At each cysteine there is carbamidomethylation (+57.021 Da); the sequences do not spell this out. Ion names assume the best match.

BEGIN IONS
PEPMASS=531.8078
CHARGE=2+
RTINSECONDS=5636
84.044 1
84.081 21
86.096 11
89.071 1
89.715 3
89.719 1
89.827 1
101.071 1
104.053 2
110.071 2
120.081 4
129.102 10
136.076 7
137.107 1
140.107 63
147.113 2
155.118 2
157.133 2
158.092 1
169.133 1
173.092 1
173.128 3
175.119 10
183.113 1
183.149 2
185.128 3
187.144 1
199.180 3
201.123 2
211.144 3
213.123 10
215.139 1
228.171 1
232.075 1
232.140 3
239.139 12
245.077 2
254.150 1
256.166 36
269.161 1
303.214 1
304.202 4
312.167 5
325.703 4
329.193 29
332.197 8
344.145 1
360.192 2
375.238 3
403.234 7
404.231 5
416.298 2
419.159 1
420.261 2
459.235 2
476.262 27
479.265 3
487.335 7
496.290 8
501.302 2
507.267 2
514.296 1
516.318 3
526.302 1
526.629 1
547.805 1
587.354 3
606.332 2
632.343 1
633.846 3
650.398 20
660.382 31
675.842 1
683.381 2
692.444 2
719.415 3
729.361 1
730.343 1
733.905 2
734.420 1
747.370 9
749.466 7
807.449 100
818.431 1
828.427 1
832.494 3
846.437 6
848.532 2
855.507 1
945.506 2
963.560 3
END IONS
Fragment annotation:
- 175.12: y1
- 232.14: y2
- 329.19: y3
- 476.26: y4
- 660.38: y5
- 807.45: y6
- 404.23: y6²⁺
- 496.29: y7²⁺
- 256.17: b2
- 403.23: b3
- 587.35: b4
- 734.42: b5
- 158.09: y1-NH3
- 312.17: y3-NH3
- 459.24: y4-NH3
- 239.14: b2-NH3
- 228.17: a2
- 375.24: a3
- 304.20: internal-K[+56.0262]F-CO
- 332.20: internal-K[+56.0262]F
- 479.27: internal-FK[+56.0262]F
- 516.32: internal-K[+56.0262]FK[+56.0262]
- 120.08: imm(F)
Candidate sequences:
#1 AK[+56.0262]FK[+56.0262]FPGR [0.90]
Modified residues: propionylation on K2 and propionylation on K4 | Chemical formula: C52H79N13O11 | Explained intensity: 53% | Bonds covered: 7 of 7 | Stretches of unproven order: none

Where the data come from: Species listed for the study: Escherichia coli and Homo sapiens. Sample details: strain: A549; material: cells; treatment: 4% formaldehyde fixation; dose: 1 mM labeling reagent; time: 30 min labeling; medium: Ham's F-12K with 10% FBS. The peptides result from digestion with trypsin. Instrument and fragmentation method: Orbitrap Eclipse, HCD.